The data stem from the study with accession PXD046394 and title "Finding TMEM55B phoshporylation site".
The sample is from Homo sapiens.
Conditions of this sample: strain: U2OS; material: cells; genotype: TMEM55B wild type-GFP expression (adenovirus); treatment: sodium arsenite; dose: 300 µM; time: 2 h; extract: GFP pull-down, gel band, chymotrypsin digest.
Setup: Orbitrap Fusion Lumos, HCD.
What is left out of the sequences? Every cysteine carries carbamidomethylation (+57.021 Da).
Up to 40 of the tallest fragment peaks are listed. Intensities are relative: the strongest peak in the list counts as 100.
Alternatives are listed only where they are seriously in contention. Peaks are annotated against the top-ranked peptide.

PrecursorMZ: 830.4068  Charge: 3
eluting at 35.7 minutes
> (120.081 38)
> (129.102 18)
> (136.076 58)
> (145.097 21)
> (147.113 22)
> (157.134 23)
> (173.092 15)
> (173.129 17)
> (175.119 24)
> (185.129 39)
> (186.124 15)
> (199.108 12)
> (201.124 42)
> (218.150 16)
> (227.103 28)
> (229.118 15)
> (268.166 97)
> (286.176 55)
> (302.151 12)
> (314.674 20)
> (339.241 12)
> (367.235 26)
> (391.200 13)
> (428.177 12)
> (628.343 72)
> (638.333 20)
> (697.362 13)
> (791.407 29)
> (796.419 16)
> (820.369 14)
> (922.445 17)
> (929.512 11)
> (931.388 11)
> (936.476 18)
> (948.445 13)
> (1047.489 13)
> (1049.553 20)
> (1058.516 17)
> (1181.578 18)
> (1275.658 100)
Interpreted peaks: F immonium (120.081), y1 (147.113), a2 (145.097), b11 (1181.578), y1-18 (129.102), b2 (173.092), y7 (820.369), y9 (1047.489), y8-17 (931.388)
Hits: {"TADQTSLHLVDFLVQNCGNLDK with an M+1 precursor": "possible, 60%"}
Neutral mass: 2488.199 Da (M+1 peak)